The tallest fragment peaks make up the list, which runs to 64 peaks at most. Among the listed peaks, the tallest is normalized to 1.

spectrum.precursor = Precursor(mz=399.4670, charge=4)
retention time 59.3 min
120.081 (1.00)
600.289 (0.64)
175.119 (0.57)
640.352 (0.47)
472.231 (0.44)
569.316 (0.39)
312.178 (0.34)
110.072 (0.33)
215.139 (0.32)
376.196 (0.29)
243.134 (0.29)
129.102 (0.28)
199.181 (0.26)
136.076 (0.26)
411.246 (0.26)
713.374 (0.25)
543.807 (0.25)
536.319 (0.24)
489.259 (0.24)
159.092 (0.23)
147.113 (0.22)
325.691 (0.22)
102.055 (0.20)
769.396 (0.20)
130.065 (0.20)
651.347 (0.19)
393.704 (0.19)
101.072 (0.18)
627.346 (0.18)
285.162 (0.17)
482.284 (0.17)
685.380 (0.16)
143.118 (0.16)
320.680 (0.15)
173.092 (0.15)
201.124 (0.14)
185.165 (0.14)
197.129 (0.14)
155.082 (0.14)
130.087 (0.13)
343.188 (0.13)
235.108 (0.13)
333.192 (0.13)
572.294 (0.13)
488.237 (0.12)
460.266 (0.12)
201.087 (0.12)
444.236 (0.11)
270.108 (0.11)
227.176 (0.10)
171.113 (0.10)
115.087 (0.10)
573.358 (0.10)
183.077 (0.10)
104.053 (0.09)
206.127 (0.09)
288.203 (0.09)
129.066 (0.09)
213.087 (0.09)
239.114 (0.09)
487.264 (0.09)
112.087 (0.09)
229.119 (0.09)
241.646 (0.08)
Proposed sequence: RWEQLLEASAVHR, 99%
Mods: none | Molecular formula: C70H111N23O20 | Backbone bonds with an ion: 11 of 12 | Taxon: Homo sapiens | Residues whose order the peaks leave open: R1-W2
Interpreted peaks: 101.072: imm(Q) | 102.055: imm(E) | 110.072: imm(H) | 112.087: imm(R-NH3) | 143.118: internal AV-CO | 159.092: imm(W) | 171.113: internal AV | 173.092: internal EA-CO | 175.119: y1 | 183.077: internal EA-H2O | 199.181: internal LL-CO | 201.087: internal EA | 206.127: y3++ | 215.139: internal LE-CO | 227.176: internal LL | 241.646: y4++ | 243.134: internal LE | 285.162: y5++ | 312.178: y2 | 320.680: y6++ | 343.188: b2 | 376.196: y7-H2O++ | 411.246: y3 | 444.236: a3 | 472.231: b3 | 482.284: y4 | 569.316: y5 | 572.294: a4 | 600.289: b4 | 640.352: y6 | 685.380: a5 | 713.374: b5 | 769.396: y7

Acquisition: Taxon: Homo sapiens. Sample details: material: bladder tissue; method: LC-MS/MS, Q Exactive HF. The peptides come from proteins digested with trypsin. Fragmentation technique: HCD.